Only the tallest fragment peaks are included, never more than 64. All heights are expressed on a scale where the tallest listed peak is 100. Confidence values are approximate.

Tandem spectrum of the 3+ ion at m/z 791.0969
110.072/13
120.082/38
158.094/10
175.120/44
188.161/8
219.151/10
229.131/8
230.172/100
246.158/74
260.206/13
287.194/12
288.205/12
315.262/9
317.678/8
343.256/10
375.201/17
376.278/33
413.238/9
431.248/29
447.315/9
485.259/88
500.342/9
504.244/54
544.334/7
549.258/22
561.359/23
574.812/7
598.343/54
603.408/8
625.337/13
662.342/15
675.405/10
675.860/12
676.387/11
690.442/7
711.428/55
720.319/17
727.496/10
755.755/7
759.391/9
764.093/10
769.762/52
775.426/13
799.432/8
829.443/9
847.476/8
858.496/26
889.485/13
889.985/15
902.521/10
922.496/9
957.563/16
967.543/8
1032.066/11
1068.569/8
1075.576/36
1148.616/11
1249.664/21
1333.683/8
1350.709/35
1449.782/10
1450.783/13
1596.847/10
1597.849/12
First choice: [+229.1629]-GM[+15.9949]DIIFVTTAK[+229.1629]TDEEAR
Assignment confidence: confident
PTMs: a TMT 6/10/11-plex tag on the N-terminus, oxidation on M2 and a TMT 6/10/11-plex tag on K11
Chemical formula: C97[13C]8H173N23[15N]2O34S
Mass error: +7.7 ppm
Backbone bonds with an ion: 13 of 16
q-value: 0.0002
From protein: Large ribosomal subunit protein uL5 (rplE, B8G1X8)
Protein's organism: Desulfitobacterium hafniense
Precursor neutral mass: 2370.269 Da
Identified fragments:
120.082  Imm-F
158.094  y1-17
175.120  y1
229.131  y2-17
230.172  whole tag
246.158  y2
287.194  b1
375.201  y3
485.259  b3-64
504.244  y4
549.258  b3
574.812  y8^2
598.343  b4-64
625.337  y9^2
662.342  b4
675.860  y10^2
711.428  b5-64
720.319  y6
769.762  precursor-64^3
775.426  b5
858.496  b6-64
922.496  b6
957.563  b7-64
1148.616  y8
1249.664  y9
1333.683  y10-17
1350.709  y10
1449.782  y11
1450.783  y11 13C
1596.847  y12
1597.849  y12 13C

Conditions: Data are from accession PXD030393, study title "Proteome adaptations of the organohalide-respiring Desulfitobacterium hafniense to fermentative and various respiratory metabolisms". Sampled organism(s): Desulfitobacterium hafniense DCB-2. The peptides come from proteins digested with trypsin. Recorded with HCD fragmentation (instrument: Orbitrap Fusion Lumos).